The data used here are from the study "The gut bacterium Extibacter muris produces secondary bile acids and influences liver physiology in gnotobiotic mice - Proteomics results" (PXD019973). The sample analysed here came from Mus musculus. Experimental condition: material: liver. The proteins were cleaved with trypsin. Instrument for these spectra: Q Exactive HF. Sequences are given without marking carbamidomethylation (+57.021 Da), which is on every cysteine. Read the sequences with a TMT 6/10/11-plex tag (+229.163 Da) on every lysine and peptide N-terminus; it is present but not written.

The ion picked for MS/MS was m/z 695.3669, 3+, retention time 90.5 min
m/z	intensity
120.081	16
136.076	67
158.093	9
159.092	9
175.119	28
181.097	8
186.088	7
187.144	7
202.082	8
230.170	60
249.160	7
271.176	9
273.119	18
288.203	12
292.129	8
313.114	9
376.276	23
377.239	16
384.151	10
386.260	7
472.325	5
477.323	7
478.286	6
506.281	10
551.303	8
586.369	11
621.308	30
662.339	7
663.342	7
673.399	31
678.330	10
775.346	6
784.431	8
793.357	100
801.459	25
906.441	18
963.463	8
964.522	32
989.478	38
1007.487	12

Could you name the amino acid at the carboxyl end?
Arginine (R)

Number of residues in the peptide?
The peptide is 16 residues long.

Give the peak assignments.
175.119: y1 +R, 288.203: y2 +L, 472.325: y4 +AI, 586.369: y5 +N, 673.399: y6 +S, 801.459: y7 +Q, 964.522: y8 +Y, 377.239: b1 +F, 506.281: b2 +E, 621.308: b3 +D, 678.330: b4 +G, 793.357: b5 +D, 906.441: b6 +L, 1007.487: b7 +T, 158.093: y1-NH3, 271.176: y2-NH3, 784.431: y7-NH3, 775.346: b5-H2O, 989.478: b7-H2O, 478.286: a2, 186.088: internal NA, 202.082: internal SN, 273.119: internal SNA, 292.129: internal YQ, 120.081: immonium F, 136.076: immonium Y, 230.170: cleaved tag

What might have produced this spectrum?
FEDGDLTLYQSNAILR (0.99)